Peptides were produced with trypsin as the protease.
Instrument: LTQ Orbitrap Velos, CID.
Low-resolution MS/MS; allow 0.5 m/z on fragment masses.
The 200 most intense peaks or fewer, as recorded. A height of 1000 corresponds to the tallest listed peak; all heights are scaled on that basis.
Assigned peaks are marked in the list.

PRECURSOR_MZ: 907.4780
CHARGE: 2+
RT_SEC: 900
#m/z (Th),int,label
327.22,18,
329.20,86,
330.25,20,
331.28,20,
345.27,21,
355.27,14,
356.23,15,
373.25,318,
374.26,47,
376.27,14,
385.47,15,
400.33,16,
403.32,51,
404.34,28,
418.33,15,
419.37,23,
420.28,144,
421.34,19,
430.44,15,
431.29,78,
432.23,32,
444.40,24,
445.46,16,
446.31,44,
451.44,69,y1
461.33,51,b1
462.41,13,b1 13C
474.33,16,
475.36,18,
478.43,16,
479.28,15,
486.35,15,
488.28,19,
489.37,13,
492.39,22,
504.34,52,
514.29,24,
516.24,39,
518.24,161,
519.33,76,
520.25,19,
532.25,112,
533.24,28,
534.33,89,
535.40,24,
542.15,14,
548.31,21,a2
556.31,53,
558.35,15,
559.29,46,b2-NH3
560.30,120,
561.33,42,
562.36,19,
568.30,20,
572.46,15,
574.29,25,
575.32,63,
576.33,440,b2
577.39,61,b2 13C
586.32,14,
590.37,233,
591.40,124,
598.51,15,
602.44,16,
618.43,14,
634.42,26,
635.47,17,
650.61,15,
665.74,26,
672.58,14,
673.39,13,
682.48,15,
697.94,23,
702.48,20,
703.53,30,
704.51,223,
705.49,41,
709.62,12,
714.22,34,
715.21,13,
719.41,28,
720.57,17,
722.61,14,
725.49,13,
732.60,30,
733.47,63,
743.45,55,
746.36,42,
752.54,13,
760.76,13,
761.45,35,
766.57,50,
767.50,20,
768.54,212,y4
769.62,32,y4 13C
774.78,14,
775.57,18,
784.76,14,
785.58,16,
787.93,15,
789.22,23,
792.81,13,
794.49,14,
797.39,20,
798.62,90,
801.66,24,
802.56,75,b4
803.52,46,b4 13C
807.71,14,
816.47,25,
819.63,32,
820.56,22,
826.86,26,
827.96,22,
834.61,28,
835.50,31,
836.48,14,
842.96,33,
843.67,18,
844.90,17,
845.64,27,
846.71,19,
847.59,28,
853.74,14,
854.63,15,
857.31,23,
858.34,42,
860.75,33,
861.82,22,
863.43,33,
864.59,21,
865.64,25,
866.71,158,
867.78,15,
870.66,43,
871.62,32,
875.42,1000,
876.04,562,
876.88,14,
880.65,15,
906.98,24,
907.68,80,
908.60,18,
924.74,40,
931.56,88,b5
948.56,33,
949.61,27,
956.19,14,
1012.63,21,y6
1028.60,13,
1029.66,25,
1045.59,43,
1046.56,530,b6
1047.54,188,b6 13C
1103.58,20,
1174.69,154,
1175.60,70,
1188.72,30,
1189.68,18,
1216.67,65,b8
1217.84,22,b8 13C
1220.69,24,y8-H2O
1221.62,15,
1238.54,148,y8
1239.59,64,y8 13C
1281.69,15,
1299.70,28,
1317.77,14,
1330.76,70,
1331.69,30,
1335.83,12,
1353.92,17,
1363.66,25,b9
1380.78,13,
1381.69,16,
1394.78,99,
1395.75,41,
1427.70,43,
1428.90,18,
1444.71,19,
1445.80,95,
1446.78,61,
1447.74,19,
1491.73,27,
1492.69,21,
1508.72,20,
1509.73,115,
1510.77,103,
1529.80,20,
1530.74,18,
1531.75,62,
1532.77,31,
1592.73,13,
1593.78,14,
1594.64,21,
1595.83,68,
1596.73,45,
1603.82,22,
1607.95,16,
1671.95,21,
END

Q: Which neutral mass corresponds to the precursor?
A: From (m/z − 1.00728) × 2 we get 1812.941 Da.

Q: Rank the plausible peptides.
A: (+304.21)-RDPEEDGIM(+15.99)K(+304.21) - secure